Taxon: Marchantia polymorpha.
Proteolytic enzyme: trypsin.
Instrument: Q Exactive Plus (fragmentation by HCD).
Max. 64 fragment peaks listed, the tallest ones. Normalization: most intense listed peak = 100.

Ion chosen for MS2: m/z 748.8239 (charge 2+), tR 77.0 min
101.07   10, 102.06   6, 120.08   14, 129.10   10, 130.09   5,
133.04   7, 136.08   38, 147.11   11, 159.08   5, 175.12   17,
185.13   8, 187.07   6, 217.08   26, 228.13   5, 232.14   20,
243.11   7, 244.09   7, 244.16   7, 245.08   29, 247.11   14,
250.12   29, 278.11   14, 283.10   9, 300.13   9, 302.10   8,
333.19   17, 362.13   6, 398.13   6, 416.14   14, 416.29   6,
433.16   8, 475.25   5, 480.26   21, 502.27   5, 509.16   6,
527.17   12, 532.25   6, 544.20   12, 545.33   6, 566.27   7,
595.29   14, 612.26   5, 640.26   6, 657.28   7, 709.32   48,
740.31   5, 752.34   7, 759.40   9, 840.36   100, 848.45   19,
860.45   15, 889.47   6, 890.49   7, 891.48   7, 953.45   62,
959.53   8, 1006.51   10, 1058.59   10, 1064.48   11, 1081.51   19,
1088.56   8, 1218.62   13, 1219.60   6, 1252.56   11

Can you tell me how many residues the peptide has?
Peptide length = 13 residues.

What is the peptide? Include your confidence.
1. DEGNQLMNDFTGR	0.99

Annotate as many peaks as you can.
[(175.12, "y1"), (232.14, "y2"), (333.19, "y3"), (480.26, "y4"), (595.29, "y5"), (709.32, "y6"), (840.36, "y7"), (953.45, "y8"), (1081.51, "y9"), (1252.56, "y11"), (245.08, "b2"), (302.10, "b3"), (416.14, "b4"), (544.20, "b5"), (657.28, "b6"), (1064.48, "y9-NH3"), (532.25, "y9-H2O(2+)"), (398.13, "b4-H2O"), (527.17, "b5-NH3"), (640.26, "b6-NH3"), (217.08, "a2"), (740.31, "precursor-NH3(2+)"), (159.08, "internal-TG"), (187.07, "internal-EG"), (243.11, "internal-NQ"), (300.13, "internal-GNQ"), (101.07, "imm. Q"), (102.06, "imm. E"), (120.08, "imm. F")]

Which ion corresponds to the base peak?
m/z 840.36, ion y7, the last 7 residues (MNDFTGR), charge 1+.